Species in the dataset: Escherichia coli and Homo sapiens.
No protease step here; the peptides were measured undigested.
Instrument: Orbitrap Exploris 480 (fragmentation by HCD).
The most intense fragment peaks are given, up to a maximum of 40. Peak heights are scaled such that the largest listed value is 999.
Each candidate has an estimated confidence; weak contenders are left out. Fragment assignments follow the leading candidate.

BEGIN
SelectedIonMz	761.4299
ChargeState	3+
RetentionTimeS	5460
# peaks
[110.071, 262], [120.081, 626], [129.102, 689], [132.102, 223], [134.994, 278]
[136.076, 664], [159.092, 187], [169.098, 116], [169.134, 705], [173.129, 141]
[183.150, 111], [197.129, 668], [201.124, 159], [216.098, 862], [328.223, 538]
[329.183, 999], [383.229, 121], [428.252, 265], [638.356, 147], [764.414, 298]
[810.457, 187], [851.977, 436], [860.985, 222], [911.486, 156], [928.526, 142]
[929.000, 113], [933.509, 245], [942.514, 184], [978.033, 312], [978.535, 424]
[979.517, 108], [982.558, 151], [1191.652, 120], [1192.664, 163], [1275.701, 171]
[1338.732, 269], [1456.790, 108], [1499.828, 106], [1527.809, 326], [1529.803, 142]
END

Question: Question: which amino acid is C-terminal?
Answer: Leucine or isoleucine (L/I)

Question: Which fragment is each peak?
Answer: 110.071 imm H, 120.081 imm F, 132.102 y1, 136.076 imm Y, 169.098 AP internal, 169.134 VP-CO internal, 197.129 VP internal, 216.098 b2, 328.223 y3, 329.183 b3, 383.229 PLAT internal, 428.252 b4, 810.457 b14++, 851.977 b15-H2O++, 860.985 b15++, 933.509 b16-H2O++, 942.514 b16++, 978.033 b17++, 978.535 b17++ isotope, 1338.732 b11

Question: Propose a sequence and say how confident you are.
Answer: TNLVPYPRIHFPLATYAPVI
Confidence: secure

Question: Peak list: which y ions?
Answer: y1 and y3.

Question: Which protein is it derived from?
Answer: Tubulin alpha-1A chain (TUBA1A, Q71U36, Homo sapiens), residues 257 to 276; number of other genes with the same peptide: 5.